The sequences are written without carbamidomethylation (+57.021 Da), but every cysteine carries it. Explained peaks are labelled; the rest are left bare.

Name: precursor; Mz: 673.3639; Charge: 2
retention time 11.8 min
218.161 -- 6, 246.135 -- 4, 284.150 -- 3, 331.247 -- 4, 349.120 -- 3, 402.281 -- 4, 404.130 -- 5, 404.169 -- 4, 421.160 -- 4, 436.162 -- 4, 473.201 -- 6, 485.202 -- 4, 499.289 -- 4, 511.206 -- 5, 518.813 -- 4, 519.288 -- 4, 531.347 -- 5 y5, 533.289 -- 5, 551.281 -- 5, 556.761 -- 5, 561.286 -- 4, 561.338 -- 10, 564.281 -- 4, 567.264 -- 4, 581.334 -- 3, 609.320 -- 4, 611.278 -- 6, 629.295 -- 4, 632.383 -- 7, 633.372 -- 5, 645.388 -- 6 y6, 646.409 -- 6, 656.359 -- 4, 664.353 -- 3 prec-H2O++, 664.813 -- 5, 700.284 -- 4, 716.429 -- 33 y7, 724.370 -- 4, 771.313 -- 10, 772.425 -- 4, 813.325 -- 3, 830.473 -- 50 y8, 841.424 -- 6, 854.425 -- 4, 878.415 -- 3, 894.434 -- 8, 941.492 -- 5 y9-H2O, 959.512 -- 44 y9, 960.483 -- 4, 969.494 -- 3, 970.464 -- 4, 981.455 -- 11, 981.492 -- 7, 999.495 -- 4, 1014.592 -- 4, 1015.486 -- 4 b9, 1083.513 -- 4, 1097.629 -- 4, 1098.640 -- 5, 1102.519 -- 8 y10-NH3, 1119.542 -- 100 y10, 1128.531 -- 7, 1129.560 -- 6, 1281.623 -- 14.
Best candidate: LLCENANTVIAK - almost certain
Elemental formula: C57H100N16O19S
Theoretical neutral mass: 1344.7071 Da
Matched intensity: 49%
Bond coverage: 7 of 11
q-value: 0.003
Precursor neutral mass: 1344.713 Da

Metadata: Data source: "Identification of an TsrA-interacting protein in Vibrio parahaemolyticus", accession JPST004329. Recorded for this sample: organism: Vibrio parahaemolyticus; strain: RIMD2210633. Digested with trypsin.